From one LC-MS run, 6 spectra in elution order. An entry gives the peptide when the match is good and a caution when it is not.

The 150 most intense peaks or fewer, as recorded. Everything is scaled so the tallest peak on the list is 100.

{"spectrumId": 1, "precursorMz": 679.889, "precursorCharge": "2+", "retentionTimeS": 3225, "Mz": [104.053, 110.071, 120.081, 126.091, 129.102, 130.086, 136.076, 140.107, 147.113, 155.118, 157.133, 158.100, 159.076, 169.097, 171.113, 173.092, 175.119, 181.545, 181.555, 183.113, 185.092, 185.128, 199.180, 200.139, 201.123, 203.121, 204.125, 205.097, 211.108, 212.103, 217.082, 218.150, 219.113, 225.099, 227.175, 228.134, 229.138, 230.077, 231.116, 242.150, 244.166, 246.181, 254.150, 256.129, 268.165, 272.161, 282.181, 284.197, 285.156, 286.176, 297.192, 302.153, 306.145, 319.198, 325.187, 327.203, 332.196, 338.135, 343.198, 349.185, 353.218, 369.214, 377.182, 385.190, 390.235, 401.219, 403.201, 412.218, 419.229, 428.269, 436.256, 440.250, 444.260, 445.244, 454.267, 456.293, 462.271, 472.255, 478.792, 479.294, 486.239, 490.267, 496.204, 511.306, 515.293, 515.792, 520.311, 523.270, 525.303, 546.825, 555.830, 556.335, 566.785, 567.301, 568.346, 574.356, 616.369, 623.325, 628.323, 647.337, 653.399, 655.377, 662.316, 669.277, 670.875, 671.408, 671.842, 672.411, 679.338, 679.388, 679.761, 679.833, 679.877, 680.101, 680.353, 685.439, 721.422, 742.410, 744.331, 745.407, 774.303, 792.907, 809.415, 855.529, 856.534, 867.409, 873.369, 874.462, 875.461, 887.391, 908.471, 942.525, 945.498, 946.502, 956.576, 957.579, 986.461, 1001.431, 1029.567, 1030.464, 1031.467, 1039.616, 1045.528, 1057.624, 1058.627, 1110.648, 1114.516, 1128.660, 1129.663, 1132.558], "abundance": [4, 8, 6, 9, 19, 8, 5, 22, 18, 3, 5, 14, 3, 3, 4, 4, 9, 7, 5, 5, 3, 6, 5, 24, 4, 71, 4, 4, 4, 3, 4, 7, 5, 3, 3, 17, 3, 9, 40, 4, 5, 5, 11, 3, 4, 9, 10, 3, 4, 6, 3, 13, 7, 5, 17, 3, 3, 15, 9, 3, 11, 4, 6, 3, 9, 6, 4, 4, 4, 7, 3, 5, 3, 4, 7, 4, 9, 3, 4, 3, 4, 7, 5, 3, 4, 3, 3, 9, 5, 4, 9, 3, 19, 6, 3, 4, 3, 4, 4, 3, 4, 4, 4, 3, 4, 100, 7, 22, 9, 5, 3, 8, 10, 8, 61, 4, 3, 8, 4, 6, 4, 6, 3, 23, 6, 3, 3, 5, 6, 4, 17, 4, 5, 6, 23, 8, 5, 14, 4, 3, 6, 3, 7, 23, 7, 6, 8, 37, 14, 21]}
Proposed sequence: MVATTK[+56.0262]PK[+56.0262]ATAK
Confidence: 90%
PTMs: propionylation on K6 and propionylation on K8 | Share of listed intensity explained: 48%
Fragment annotation:
104.05  Imm-M
129.10  y1-H2O
130.09  y1-NH3
147.11  y1
171.11  int VA
173.09  int AT
200.14  y2-H2O
201.12  y2-NH3
203.12  a2
204.13  a2 isotope
218.15  y2
231.12  b2
254.15  int VAT-H2O
268.17  int TK[+56.0262]-H2O
272.16  int VAT
282.18  int K[+56.0262]P
286.18  int TK[+56.0262]
302.15  b3
319.20  y3
327.20  y6-H2O(2+)
353.22  int PK[+56.0262]A
385.19  b4-H2O
390.24  y4
403.20  b4
428.27  y7(2+)
454.27  int PK[+56.0262]AT
478.79  y8(2+)
479.29  y8(2+) isotope
486.24  b5-H2O
520.31  y9-H2O(2+)
525.30  int PK[+56.0262]ATA
555.83  y10-H2O(2+)
556.34  y10-H2O(2+) isotope
574.36  y5
653.40  y6-H2O
671.41  y6
672.41  y6 isotope
855.53  y7
856.53  y7 isotope
956.58  y8
957.58  y8 isotope
1039.62  y9-H2O
1057.62  y9
1058.63  y9 isotope
1110.65  y10-H2O
1128.66  y10
1129.66  y10 isotope

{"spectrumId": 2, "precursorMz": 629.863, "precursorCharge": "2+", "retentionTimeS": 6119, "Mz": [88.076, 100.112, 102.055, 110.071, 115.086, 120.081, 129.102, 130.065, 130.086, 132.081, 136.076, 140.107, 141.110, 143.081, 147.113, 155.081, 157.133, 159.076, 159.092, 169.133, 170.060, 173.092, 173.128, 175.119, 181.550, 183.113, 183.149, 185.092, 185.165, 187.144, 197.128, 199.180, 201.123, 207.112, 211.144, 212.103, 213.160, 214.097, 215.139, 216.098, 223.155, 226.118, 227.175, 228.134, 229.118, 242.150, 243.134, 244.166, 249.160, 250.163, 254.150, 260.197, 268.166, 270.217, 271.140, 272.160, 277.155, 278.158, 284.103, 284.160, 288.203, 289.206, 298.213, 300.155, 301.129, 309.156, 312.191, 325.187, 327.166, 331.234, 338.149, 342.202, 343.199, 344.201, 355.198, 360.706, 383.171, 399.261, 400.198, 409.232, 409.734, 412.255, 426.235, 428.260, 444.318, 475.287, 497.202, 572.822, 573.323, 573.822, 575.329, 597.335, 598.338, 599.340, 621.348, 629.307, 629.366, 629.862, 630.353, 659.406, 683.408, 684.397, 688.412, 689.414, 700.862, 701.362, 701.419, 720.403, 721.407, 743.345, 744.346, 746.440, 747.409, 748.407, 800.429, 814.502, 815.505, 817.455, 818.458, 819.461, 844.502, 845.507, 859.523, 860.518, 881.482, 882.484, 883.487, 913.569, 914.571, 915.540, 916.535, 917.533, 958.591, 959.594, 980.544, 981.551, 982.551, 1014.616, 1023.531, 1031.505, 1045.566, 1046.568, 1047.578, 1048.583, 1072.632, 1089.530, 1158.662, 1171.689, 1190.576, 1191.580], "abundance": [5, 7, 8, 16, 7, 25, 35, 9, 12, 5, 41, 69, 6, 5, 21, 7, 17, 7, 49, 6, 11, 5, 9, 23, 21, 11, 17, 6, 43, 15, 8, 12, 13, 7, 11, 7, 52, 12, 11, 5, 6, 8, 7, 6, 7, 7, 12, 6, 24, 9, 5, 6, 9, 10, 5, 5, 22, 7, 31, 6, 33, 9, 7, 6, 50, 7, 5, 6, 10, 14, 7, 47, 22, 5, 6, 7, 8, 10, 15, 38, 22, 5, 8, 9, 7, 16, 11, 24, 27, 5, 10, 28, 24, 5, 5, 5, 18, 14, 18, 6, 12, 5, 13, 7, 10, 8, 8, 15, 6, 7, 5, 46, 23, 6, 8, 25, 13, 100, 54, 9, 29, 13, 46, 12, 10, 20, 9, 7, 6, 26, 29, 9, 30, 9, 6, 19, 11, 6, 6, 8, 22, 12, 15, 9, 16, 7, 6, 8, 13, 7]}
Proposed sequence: WNVISK[+56.0262]SQLK
Confidence: 90%
PTMs: propionylation on K6 | Share of listed intensity explained: 19%
Fragment annotation:
129.10  y1-H2O
130.09  y1-NH3
147.11  y1
159.09  Imm-W
260.20  y2
284.10  b2-NH3
301.13  b2
383.17  b3-NH3
400.20  b3
475.29  y4
621.35  precursor-NH3(2+)
629.86  precursor(2+)
659.41  y5
746.44  y6
859.52  y7
860.52  y7 isotope
958.59  y8
959.59  y8 isotope
1072.63  y9

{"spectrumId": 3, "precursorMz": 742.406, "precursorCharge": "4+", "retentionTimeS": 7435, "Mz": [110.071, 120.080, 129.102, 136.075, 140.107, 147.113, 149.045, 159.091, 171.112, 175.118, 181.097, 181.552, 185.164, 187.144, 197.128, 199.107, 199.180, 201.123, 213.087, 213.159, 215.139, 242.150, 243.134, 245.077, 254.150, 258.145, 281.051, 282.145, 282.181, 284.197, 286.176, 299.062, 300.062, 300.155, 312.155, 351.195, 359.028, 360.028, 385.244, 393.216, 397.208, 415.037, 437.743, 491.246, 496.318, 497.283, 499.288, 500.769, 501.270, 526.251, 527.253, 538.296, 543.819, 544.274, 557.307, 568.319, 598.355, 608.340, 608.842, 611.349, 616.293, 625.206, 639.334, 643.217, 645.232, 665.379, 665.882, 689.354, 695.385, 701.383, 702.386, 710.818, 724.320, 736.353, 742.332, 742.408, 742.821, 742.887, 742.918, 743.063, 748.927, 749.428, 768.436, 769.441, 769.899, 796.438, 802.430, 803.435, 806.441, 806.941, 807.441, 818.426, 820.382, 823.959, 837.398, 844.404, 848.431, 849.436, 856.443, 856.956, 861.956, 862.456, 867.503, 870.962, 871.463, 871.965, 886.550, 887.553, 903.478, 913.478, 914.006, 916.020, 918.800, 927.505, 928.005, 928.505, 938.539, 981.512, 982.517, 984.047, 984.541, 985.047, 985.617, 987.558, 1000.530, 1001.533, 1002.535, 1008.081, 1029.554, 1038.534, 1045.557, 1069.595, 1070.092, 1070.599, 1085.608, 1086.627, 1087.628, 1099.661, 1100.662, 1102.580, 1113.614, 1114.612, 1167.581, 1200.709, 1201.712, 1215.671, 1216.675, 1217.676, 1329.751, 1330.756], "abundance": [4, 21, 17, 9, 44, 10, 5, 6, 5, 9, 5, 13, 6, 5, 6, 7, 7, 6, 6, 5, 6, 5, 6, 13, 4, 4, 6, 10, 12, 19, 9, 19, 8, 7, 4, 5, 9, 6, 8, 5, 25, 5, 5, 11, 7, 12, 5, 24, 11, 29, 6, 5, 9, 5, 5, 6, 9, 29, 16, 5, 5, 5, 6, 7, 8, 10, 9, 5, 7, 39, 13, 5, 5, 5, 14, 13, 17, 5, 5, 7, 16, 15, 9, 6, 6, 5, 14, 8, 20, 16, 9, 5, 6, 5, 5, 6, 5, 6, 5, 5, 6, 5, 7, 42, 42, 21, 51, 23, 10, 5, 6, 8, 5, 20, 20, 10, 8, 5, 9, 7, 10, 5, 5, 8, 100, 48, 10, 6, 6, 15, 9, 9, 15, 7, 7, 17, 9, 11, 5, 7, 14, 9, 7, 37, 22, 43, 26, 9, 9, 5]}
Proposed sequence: KPLPDHVSIVEPK[+56.0262]DEILPTTPISEQK
Confidence: 90%
PTMs: propionylation on K13 | Share of listed intensity explained: 52%
Fragment annotation:
110.07  Imm-H
129.10  y1-H2O
147.11  y1
258.15  y2-NH3
282.15  int PTT-H2O
300.16  int PTT
351.20  y6(2+)
397.21  int PK[+56.0262]D
437.74  b8(2+)
491.25  y4
500.77  y9(2+)
501.27  y9(2+) isotope
526.25  int EPK[+56.0262]D
527.25  int EPK[+56.0262]D isotope
543.82  b10(2+)
557.31  y10(2+)
608.34  b11(2+)
608.84  b11(2+) isotope
639.33  int PK[+56.0262]DEI
701.38  y6
702.39  y6 isotope
742.41  precursor(4+)
748.93  b13(2+)
749.43  b13(2+) isotope
802.43  y7
803.44  y7 isotope
806.44  b14(2+)
806.94  b14(2+) isotope
807.44  b14(2+) 2nd isotope
861.96  b15-H2O(2+)
862.46  b15-H2O(2+) isotope
870.96  b15(2+)
871.46  b15(2+) isotope
871.97  b15(2+) 2nd isotope
903.48  y8
927.51  b16(2+)
928.01  b16(2+) isotope
928.51  b16(2+) 2nd isotope
982.52  y9-H2O
984.05  b17(2+)
984.54  b17(2+) isotope
985.05  b17(2+) 2nd isotope
987.56  b9
1000.53  y9
1001.53  y9 isotope
1002.54  y9 2nd isotope
1069.60  b10-NH3
1070.60  b10-NH3 isotope
1086.63  b10
1087.63  b10 isotope
1113.61  y10
1114.61  y10 isotope
1215.67  b11
1216.68  b11 isotope
1217.68  b11 2nd isotope

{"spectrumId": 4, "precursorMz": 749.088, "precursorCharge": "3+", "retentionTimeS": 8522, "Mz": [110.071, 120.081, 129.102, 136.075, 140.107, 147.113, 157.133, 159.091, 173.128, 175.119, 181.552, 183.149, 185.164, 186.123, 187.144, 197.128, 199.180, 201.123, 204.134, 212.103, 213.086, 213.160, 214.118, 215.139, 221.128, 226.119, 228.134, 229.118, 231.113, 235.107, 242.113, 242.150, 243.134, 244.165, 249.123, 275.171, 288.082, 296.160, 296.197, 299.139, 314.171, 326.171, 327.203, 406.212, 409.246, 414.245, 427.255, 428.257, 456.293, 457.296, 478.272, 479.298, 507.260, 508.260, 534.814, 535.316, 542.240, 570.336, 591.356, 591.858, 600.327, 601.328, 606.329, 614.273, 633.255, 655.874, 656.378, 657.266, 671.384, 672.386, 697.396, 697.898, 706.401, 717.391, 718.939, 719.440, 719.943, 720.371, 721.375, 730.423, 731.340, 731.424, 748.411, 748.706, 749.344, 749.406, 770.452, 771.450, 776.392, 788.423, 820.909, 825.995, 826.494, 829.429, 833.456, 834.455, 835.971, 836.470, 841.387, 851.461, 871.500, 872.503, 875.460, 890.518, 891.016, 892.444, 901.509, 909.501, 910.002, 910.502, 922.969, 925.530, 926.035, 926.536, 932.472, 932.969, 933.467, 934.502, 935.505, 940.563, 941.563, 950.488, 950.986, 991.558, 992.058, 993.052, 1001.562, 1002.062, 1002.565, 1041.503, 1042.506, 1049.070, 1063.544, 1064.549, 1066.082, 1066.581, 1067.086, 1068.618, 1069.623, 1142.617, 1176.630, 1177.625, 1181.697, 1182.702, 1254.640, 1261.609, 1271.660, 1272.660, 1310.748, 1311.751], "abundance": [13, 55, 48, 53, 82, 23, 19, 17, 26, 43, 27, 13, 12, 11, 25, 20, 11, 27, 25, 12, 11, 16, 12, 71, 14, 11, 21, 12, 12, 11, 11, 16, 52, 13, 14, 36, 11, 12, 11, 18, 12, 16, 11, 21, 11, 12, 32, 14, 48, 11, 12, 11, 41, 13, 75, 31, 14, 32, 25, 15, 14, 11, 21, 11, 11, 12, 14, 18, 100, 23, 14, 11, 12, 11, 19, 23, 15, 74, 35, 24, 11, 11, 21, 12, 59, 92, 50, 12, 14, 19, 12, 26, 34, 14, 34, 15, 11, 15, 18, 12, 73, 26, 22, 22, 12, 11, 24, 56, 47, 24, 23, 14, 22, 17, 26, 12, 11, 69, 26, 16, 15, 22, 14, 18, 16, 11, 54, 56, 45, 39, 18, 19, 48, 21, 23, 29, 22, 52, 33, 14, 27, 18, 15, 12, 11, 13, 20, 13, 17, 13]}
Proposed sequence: LEK[+56.0262]FRPLQLETINVTMAGK with an M+1 precursor
Confidence: 90%
PTMs: propionylation on K3 | Share of listed intensity explained: 46%
Fragment annotation:
120.08  Imm-F
129.10  y1-H2O
147.11  y1
186.12  y2-H2O
204.13  y2
215.14  a2
243.13  b2
275.17  y3
327.20  int INV
406.21  y4
409.25  b3-H2O
414.25  b6(2+)
427.26  b3
428.26  b3 isotope
507.26  y5
508.26  y5 isotope
534.81  b8(2+)
535.32  b8(2+) isotope
591.36  b9(2+)
591.86  b9(2+) isotope
606.33  y6
655.87  b10(2+)
656.38  b10(2+) isotope
697.40  b11-H2O(2+)
697.90  b11-H2O(2+) isotope
706.40  b11(2+)
720.37  y7
721.38  y7 isotope
730.42  b5
731.42  b5 isotope
833.46  y8
834.46  y8 isotope
835.97  y15(2+)
836.47  y15(2+) isotope
909.50  y16(2+)
910.00  y16(2+) isotope
910.50  y16(2+) 2nd isotope
934.50  y9
935.51  y9 isotope
940.56  b7
941.56  b7 isotope
1001.56  y17(2+)
1002.06  y17(2+) isotope
1002.57  y17(2+) 2nd isotope
1063.54  y10
1064.55  y10 isotope
1066.08  y18(2+)
1066.58  y18(2+) isotope
1067.09  y18(2+) 2nd isotope
1068.62  b8
1069.62  b8 isotope
1176.63  y11
1177.63  y11 isotope
1181.70  b9
1182.70  b9 isotope
1310.75  b10
1311.75  b10 isotope

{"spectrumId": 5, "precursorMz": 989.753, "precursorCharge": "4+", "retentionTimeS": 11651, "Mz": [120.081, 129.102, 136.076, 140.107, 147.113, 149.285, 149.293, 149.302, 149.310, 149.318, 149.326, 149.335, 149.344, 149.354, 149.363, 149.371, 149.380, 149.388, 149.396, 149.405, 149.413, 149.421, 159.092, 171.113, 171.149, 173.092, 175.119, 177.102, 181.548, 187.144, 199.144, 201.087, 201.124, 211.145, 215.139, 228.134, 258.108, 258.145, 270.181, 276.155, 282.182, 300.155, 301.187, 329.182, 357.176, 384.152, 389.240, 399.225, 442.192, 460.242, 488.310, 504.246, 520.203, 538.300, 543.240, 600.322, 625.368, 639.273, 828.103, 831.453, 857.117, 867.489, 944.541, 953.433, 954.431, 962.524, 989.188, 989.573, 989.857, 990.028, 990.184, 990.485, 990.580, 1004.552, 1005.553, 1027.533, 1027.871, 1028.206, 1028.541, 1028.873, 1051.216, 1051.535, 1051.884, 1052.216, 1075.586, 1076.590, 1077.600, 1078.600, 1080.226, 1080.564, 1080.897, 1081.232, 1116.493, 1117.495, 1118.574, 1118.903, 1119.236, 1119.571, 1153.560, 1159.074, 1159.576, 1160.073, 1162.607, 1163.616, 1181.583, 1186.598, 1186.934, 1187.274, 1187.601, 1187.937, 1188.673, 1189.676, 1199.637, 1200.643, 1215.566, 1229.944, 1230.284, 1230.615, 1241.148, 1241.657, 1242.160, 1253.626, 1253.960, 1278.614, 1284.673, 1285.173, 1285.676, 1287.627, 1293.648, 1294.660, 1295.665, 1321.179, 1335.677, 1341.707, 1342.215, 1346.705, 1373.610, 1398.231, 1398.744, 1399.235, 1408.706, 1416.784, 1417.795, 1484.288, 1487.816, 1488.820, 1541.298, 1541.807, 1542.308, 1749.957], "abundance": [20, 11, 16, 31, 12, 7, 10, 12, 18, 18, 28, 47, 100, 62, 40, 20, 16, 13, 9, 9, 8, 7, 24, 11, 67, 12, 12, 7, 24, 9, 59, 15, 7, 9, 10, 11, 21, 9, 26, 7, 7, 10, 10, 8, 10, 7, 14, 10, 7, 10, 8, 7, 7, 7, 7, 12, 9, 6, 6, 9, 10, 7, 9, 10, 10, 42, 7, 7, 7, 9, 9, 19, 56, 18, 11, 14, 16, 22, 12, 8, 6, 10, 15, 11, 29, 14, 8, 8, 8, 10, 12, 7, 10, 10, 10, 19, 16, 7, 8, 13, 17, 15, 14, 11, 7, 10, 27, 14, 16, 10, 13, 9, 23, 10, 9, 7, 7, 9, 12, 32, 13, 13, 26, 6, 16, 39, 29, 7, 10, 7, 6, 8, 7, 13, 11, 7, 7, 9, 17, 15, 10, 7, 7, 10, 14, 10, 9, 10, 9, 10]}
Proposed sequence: VVAEGFDSAN[+0.9840]GINISPDDKYIYVADILAHEIHVLEK
Confidence: 80%
Fragment annotation:
120.08  Imm-F
129.10  y1-H2O
136.08  Imm-Y
147.11  y1
171.15  a2
199.14  b2
258.11  int AEG
258.15  y2-H2O
270.18  b3
276.16  y2
300.16  int VAE
357.18  int VAEG
389.24  y3
399.23  b4
488.31  y4
538.30  y9(2+)
625.37  y5
867.49  y7
1004.55  y8
1005.55  y8 isotope
1027.53  y27(3+)
1027.87  y27(3+) isotope
1028.21  y27(3+) 2nd isotope
1028.54  y27(3+) 3rd isotope
1051.22  y28(3+)
1075.59  y9
1076.59  y9 isotope
1077.60  y9 2nd isotope
1078.60  y9 3rd isotope
1080.23  y29(3+)
1080.56  y29(3+) isotope
1080.90  y29(3+) 2nd isotope
1081.23  y29(3+) 3rd isotope
1118.57  y30(3+)
1118.90  y30(3+) isotope
1119.24  y30(3+) 2nd isotope
1119.57  y30(3+) 3rd isotope
1186.60  y32(3+)
1186.93  y32(3+) isotope
1187.27  y32(3+) 2nd isotope
1187.60  y32(3+) 3rd isotope
1188.67  y10
1189.68  y10 isotope
1241.15  y21(2+)
1241.66  y21(2+) isotope
1242.16  y21(2+) 2nd isotope
1284.67  y22(2+)
1285.17  y22(2+) isotope
1285.68  y22(2+) 2nd isotope
1398.23  y24(2+)
1398.74  y24(2+) isotope
1399.24  y24(2+) 2nd isotope
1416.78  y12
1417.80  y12 isotope
1487.82  y13
1488.82  y13 isotope
1749.96  y15

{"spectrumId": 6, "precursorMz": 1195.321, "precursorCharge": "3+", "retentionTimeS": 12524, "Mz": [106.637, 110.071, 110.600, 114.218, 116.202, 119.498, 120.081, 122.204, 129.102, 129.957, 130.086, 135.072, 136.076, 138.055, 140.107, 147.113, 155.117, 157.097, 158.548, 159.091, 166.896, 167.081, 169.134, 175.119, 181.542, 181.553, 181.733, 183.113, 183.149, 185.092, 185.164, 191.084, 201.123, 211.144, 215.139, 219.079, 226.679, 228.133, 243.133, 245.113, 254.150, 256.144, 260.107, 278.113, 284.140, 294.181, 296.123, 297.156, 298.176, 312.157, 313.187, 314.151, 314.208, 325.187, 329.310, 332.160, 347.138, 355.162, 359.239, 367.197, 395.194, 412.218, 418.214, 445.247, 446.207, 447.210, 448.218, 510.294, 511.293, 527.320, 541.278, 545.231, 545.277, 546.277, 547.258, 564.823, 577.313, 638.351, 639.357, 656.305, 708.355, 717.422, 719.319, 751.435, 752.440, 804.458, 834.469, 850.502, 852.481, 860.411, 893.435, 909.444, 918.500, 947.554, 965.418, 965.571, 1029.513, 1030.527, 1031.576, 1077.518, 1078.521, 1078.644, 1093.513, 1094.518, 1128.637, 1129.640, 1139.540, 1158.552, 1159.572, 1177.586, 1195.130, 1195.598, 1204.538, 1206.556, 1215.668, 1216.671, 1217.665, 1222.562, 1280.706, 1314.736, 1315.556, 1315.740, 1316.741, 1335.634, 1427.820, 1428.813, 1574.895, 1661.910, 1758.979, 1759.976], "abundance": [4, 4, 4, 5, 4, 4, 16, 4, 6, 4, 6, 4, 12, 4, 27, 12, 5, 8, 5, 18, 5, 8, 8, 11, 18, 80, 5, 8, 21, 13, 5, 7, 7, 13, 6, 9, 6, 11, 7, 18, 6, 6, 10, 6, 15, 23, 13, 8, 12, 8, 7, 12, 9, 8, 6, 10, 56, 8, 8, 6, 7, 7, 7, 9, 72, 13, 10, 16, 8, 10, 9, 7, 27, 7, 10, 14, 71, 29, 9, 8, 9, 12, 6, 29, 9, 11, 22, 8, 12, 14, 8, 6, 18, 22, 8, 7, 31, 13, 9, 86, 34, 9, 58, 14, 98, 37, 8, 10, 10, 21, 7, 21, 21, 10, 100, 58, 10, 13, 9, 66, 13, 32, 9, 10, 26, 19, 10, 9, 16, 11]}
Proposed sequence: SMQVVPLDK[+56.0262]QITIIDSPSFIVSPLNSSSALALR with an M+1 precursor
Confidence: 90%
PTMs: propionylation on K9 | Share of listed intensity explained: 46%
Fragment annotation:
120.08  Imm-F
175.12  y1
191.08  a2
219.08  b2
298.18  int SPL
314.15  int PSF-H2O
325.19  int PLN
332.16  int PSF
347.14  b3
359.24  y3
412.22  int SPLN
418.21  a4
445.25  int PSFI
446.21  b4
447.21  b4 isotope
510.29  int PLDK[+56.0262]
511.29  int PLDK[+56.0262] isotope
527.32  int K[+56.0262]QIT
545.28  b5
546.28  b5 isotope
564.82  y11(2+)
638.35  int PLDK[+56.0262]Q
639.36  int PLDK[+56.0262]Q isotope
717.42  y7
751.44  int PLDK[+56.0262]QI
752.44  int PLDK[+56.0262]QI isotope
804.46  y8
918.50  y9
1031.58  y10
1128.64  y11
1129.64  y11 isotope
1215.67  y12
1216.67  y12 isotope
1217.67  y12 2nd isotope
1314.74  y13
1315.74  y13 isotope
1316.74  y13 2nd isotope
1427.82  y14
1428.81  y14 isotope
1574.90  y15
1661.91  y16
1758.98  y17
1759.98  y17 isotope

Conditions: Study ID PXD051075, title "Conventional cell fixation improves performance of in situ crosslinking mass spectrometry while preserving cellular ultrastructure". Organisms in this study: Escherichia coli and Homo sapiens. Recorded for this sample: strain: A549; material: cells; treatment: 4% formaldehyde fixation; dose: 1 mM labeling reagent; time: 30 min labeling; medium: Ham's F-12K with 10% FBS. For digestion, trypsin was used. Setup: Orbitrap Eclipse, HCD.